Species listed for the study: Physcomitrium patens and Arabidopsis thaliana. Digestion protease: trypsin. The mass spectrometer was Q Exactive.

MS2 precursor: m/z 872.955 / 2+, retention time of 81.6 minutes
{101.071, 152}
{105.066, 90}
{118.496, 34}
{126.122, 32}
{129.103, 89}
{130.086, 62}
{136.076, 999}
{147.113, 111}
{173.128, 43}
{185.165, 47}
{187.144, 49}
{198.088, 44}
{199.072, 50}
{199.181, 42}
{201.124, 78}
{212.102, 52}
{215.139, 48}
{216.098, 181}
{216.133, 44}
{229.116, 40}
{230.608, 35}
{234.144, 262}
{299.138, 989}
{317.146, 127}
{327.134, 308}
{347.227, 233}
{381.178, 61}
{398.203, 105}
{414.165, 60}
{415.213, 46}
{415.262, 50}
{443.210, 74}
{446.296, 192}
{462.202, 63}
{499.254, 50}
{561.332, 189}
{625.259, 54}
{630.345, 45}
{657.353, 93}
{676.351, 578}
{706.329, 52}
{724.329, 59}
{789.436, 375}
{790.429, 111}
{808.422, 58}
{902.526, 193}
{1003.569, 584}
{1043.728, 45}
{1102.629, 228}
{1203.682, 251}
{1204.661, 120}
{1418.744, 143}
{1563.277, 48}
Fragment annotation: y1 (147.113), y2 (234.144), y3 (347.227), y4 (446.296), y6 (676.351), y7 (789.436), y8 (902.526), y9 (1003.569), y10 (1102.629), y11 (1203.682), b2 (327.134), b3 (414.165), y1-H2O (129.103), y1-NH3 (130.086), y2-H2O (216.133), b5-H2O (625.259), b6-H2O (724.329), a2 (299.138), int. TV-CO (173.128), int. TL-CO (187.144), int. SQ-H2O (198.088), int. TV (201.124), int. TL (215.139), int. SQ (216.098), int. LN(deam) (229.116), int. SQT (317.146), int. LN(deam)DV (443.210), imm Q (101.071), imm Y (136.076)
Candidates, best first: {"YYSQTVTLLN(deam)DVLSK": 0.99}
Theoretical neutral mass: 1743.8931 Da | Backbone bonds with an ion: 12 of 14 | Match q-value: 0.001 | Neutral mass: 1743.895 Da | Residues whose order the peaks leave open: N10-D11